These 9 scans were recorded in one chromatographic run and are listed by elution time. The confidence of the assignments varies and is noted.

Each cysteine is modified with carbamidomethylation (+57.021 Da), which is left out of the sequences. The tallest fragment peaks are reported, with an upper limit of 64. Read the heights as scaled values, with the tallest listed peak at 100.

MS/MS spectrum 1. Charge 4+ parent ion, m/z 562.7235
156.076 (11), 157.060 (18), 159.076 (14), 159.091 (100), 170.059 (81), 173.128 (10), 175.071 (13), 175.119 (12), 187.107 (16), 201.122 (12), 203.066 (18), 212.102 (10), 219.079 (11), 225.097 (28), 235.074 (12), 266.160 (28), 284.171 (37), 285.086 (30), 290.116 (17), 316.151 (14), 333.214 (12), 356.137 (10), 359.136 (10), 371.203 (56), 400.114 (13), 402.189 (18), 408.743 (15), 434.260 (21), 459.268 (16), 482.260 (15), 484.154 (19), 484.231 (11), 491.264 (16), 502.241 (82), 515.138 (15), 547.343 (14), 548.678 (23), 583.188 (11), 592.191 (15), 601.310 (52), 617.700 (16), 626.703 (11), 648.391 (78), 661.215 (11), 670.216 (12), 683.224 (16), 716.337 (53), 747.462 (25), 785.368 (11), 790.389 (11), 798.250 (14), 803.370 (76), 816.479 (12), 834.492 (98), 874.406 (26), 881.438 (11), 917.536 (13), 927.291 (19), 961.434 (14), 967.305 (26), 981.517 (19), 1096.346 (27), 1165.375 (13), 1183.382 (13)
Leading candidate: WDDDAHEDESSSASDVMSHK
Posterior probability: 90%
Protein match: Rab11 family-interacting protein 1 (Rab11fip1, Q9D620) | Specificity: one end was not made by the enzyme | Order not fixed by the main ion series: W1-S11, H19-K20
Identified fragments: 284.17 [y2]; 371.20 [y3]; 502.24 [y4]; 601.31 [y5]; 716.34 [y6]; 803.37 [y7]; 402.19 [y7(2+)]; 874.41 [y8]; 961.43 [y9]; 266.16 [y2-H2O]; 484.23 [y4-H2O]; 356.14 [int MSH]; 159.09 [W immonium]

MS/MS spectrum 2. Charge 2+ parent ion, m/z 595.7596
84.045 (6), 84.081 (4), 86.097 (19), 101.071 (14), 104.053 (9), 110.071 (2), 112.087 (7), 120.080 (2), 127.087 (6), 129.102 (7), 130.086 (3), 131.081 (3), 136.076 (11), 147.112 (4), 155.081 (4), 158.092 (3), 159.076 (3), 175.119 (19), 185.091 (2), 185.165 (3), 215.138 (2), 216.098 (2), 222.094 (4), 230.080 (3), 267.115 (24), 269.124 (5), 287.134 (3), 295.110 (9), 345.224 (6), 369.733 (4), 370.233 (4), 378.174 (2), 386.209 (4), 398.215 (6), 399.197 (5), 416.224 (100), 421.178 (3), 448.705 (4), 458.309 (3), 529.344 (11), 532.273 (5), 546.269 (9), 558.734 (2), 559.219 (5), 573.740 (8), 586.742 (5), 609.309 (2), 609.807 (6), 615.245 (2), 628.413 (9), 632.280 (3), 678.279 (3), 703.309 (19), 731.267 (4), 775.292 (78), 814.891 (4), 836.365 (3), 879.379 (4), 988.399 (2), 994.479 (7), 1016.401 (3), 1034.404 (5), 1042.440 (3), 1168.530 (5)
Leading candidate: unidentified

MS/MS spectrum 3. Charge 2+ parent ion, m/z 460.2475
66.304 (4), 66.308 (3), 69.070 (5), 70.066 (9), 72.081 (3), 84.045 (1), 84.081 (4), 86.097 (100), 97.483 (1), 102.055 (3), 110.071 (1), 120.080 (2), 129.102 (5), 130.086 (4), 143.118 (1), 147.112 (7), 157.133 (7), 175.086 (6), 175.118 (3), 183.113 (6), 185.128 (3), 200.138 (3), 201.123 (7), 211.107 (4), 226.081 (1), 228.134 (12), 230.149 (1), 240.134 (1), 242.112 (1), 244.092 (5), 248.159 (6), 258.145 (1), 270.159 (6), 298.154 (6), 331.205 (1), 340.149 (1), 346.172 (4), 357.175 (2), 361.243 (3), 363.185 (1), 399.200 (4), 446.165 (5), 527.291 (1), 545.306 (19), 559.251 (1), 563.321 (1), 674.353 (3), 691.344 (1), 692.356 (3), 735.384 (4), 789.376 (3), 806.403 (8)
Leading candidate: INEW[Oxidation]LTK
Posterior probability: 90%
Protein match: Caldesmon 1 (Cald1, E9QA15) | Order not fixed by the main ion series: none
Identified fragments: 147.11 [y1]; 248.16 [y2]; 361.24 [y3]; 563.32 [y4]; 692.36 [y5]; 806.40 [y6]; 228.13 [b2]; 357.18 [b3]; 559.25 [b4]; 129.10 [y1-H2O]; 130.09 [y1-NH3]; 230.15 [y2-H2O]; 545.31 [y4-H2O]; 674.35 [y5-H2O]; 789.38 [y6-NH3]; 211.11 [b2-NH3]; 340.15 [b3-NH3]; 200.14 [a2]; 226.08 [int NE-H2O]; 244.09 [int NE]; 446.17 [int NEW[Oxidation]]; 84.05 [E-H2O immonium]; 84.08 [K-NH3 immonium]; 86.10 [L/I immonium]; 102.06 [E immonium]

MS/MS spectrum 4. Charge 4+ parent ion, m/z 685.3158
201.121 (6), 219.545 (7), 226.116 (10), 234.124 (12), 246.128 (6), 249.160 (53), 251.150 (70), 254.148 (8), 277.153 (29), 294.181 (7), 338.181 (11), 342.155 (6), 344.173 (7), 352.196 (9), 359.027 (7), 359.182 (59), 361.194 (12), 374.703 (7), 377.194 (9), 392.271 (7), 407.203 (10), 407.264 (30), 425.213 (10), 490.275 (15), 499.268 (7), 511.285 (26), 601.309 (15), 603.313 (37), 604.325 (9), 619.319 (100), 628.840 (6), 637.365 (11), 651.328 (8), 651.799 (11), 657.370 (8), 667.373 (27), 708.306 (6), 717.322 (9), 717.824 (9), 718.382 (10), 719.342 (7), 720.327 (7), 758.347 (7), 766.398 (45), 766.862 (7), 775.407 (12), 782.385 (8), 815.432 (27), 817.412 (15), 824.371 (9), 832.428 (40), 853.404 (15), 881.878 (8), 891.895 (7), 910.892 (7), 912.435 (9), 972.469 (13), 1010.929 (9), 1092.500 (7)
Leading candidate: LHSSPQMAAQHNMVDDGSGGVEIW[Oxidation]R
Posterior probability: 70%
Identified fragments: 377.19 [y2]; 490.28 [y3]; 619.32 [y4]; 718.38 [y5]; 775.41 [y6]; 832.43 [y7]; 251.15 [b2]; 338.18 [b3]; 425.21 [b4]; 651.80 [b12(2+)]; 717.32 [b13(2+)]; 766.86 [b14(2+)]; 824.37 [b15(2+)]; 881.88 [b16(2+)]; 1010.93 [b20(2+)]; 359.18 [y2-H2O]; 601.31 [y4-H2O]; 407.20 [b4-H2O]; 758.35 [b14-NH3(2+)]; 717.82 [b13(2+) 13C]

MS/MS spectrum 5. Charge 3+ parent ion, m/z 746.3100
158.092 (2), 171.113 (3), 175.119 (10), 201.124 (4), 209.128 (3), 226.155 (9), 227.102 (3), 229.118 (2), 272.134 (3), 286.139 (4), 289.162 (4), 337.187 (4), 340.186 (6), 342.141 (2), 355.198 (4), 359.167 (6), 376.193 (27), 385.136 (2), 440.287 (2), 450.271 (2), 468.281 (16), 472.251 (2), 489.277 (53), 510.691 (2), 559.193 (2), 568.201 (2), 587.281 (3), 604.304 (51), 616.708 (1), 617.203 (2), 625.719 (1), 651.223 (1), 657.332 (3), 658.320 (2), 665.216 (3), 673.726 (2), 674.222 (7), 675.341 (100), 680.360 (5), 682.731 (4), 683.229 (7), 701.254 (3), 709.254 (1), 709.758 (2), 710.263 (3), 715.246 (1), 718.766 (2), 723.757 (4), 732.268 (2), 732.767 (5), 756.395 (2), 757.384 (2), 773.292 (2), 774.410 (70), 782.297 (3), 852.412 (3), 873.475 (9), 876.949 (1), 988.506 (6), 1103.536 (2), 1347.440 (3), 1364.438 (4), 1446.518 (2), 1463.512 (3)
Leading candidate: KPELPDGDNDDDVVADISNR with an iron(III) ion in place of three protons (+52.911 Da); the site is not settled
Posterior probability: 90%
Protein match: Scinderin (Scin, Q60604)
Identified fragments: 175.12 [y1]; 289.16 [y2]; 376.19 [y3]; 489.28 [y4]; 604.30 [y5]; 675.34 [y6]; 774.41 [y7]; 873.48 [y8]; 988.51 [y9]; 1103.54 [y10]; 226.16 [b2]; 355.20 [b3]; 468.28 [b4]; 680.36 [b6]; 852.41 [b8]; 1364.44 [b12]; 682.73 [b12(2+)]; 1463.51 [b13]; 158.09 [y1-NH3]; 272.13 [y2-NH3]; 359.17 [y3-NH3]; 472.25 [y4-NH3]; 587.28 [y5-NH3]; 657.33 [y6-H2O]; 658.32 [y6-NH3]; 756.40 [y7-H2O]; 757.38 [y7-NH3]; 209.13 [b2-NH3]; 337.19 [b3-H2O]; 450.27 [b4-H2O]; 673.73 [b12-H2O(2+)]; 440.29 [a4]; 171.11 [int VA]; 201.12 [int IS]; 227.10 [int PE]; 229.12 [int DI]; 286.14 [int VAD]; 340.19 [int PEL]; 385.14 [int PDGD]; 683.23 [b12(2+) 13C]

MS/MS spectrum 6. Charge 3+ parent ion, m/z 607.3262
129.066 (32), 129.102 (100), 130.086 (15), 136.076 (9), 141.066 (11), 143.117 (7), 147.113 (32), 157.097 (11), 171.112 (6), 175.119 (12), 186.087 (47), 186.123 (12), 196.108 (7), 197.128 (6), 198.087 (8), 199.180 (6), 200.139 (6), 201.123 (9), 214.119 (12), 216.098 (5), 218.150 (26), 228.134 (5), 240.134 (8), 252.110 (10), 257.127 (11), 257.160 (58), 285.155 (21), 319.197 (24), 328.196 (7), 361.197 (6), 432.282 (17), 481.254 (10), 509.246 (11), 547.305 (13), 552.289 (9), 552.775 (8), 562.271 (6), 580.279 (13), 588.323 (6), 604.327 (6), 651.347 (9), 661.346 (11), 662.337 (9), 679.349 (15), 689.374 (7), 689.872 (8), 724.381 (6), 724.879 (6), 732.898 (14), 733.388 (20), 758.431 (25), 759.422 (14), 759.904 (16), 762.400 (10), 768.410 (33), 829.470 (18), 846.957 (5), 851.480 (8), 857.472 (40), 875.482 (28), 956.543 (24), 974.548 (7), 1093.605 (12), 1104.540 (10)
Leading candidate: none found

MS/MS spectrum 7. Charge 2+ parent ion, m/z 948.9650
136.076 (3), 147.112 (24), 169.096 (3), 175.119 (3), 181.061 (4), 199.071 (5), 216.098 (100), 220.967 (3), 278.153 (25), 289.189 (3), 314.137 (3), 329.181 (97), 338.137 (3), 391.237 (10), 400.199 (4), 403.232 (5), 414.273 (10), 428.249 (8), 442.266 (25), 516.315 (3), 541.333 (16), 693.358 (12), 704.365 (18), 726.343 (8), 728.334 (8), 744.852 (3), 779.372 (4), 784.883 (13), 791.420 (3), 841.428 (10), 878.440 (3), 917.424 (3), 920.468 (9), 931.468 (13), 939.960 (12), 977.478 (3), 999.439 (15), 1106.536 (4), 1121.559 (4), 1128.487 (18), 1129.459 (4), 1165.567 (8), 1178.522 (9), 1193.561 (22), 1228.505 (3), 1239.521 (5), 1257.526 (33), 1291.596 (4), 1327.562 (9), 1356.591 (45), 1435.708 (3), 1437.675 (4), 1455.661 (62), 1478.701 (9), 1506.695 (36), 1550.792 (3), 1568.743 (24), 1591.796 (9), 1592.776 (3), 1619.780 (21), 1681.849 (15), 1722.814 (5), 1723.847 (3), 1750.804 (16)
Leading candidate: SQLIVVEEGSEPSELMK and a sodium ion in place of a proton (+21.982 Da), position not fixed by the fragments
Posterior probability: 90%
Protein match: Scinderin (Scin, Q60604)
Identified fragments: 147.11 [y1]; 278.15 [y2]; 391.24 [y3]; 704.37 [y6]; 1128.49 [y10]; 1257.53 [y11]; 1356.59 [y12]; 1455.66 [y13]; 728.33 [y13(2+)]; 1568.74 [y14]; 784.88 [y14(2+)]; 1681.85 [y15]; 841.43 [y15(2+)]; 216.10 [b2]; 329.18 [b3]; 442.27 [b4]; 541.33 [b5]; 920.47 [b8]; 1193.56 [b11]; 1506.70 [b14]; 1619.78 [b15]; 1750.80 [b16]; 1239.52 [y11-H2O]; 199.07 [b2-NH3]; 414.27 [a4]; 1165.57 [a11]; 1478.70 [a14]; 1722.81 [a16]; 939.96 [p-H2O(2+)]

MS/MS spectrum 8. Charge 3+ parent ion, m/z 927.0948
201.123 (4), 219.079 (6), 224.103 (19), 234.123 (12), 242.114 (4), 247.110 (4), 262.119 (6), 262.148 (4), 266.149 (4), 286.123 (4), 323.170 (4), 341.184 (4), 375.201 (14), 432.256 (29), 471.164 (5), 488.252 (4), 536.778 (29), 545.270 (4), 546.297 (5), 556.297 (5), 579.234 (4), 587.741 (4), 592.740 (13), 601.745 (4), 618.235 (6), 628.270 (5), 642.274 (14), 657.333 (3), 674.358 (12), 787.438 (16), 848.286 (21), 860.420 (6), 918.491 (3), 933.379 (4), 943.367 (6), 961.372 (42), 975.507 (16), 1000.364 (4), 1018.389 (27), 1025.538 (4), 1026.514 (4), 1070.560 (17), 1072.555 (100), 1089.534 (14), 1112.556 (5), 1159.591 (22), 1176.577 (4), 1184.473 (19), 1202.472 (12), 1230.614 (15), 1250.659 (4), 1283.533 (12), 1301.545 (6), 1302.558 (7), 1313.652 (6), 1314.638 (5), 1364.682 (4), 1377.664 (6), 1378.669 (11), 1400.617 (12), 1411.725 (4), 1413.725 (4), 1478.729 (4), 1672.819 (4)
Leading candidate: SMDHFDDIGPSVVM[Oxidation]ASPGMIQNGLSR with an M+2 precursor
Posterior probability: 99%
Protein match: Cleavage and polyadenylation specificity factor subunit 3 (Cpsf3, Q9QXK7) | Order not fixed by the main ion series: S1-M2, D3-H4, P10-S11, G23-L24, S25-R26
Identified fragments: 262.15 [y2]; 432.26 [y4]; 546.30 [y5]; 674.36 [y6]; 787.44 [y7]; 918.49 [y8]; 975.51 [y9]; 488.25 [y9(2+)]; 1072.56 [y10]; 536.78 [y10(2+)]; 1159.59 [y11]; 1230.61 [y12]; 1377.66 [y13]; 219.08 [b2]; 471.16 [b4]; 618.24 [b5]; 848.29 [b7]; 961.37 [b8]; 1018.39 [b9]; 1202.47 [b11]; 601.75 [b11(2+)]; 1301.55 [b12]; 1400.62 [b13]; 657.33 [y6-NH3]; 943.37 [b8-H2O]; 1000.36 [b9-H2O]; 1184.47 [b11-H2O]; 592.74 [b11-H2O(2+)]; 1283.53 [b12-H2O]; 642.27 [b12-H2O(2+)]; 933.38 [a8]; 201.12 [int LS]; 224.10 [int GPS-H2O]; 242.11 [int GPS]; 247.11 [int VM[Oxidation]]; 286.12 [int PGM]; 341.18 [int GPSV]; 1302.56 [b12 13C]; 1378.67 [y13 13C]

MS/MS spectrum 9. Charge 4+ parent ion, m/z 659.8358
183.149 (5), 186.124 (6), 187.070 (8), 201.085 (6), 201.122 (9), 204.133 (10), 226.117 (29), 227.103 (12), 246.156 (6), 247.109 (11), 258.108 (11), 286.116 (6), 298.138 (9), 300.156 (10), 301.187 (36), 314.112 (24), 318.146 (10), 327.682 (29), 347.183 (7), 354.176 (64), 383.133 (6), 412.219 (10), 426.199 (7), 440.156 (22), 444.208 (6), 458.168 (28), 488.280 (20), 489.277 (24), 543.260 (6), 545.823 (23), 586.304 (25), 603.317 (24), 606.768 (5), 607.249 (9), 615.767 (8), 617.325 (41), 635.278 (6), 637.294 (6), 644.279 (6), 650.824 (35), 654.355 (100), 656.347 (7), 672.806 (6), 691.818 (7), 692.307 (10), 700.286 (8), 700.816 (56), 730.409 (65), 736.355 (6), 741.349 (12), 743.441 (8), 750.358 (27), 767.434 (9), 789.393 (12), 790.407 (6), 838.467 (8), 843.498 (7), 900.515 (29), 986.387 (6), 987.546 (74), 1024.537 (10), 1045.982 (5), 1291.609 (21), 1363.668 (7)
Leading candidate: QN[Deamidated]GM[Oxidation]KEPEALDLGVLGEALPQQPGK
Posterior probability: 85%
Protein match: Epsin-3 (Epn3, Q91W69) | Order not fixed by the main ion series: Q1-M4, K5-D11, L12-G13, G16-E17, P20-Q22, G24-K25
Identified fragments: 204.13 [y2]; 301.19 [y3]; 654.36 [y6]; 327.68 [y6(2+)]; 767.43 [y7]; 838.47 [y8]; 1024.54 [y10]; 730.41 [y21(3+)]; 615.77 [b11(2+)]; 700.82 [b13(2+)]; 750.36 [b14(2+)]; 186.12 [y2-H2O]; 412.22 [y4-NH3]; 606.77 [b11-H2O(2+)]; 607.25 [b11-NH3(2+)]; 691.82 [b13-H2O(2+)]; 692.31 [b13-NH3(2+)]; 741.35 [b14-H2O(2+)]; 258.11 [int GEA]; 298.14 [int PEA]; 300.16 [int ALD]; 354.18 [int PQQ]

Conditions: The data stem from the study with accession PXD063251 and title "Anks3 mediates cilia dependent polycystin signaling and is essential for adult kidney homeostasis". The sample was taken from Mus musculus. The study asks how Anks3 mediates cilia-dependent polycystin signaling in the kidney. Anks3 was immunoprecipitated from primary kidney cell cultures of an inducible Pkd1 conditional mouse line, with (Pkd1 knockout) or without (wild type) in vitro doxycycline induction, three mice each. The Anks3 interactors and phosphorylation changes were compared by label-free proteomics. Sample conditions: strain: Pkd1 flox/flox; Pax8rtTA; TetOCre; material: primary kidney cell culture; extract: anti-Anks3 immunoprecipitate, 75 kDa gel band. Proteins were proteolysed with trypsin. Data acquired on Q Exactive Plus.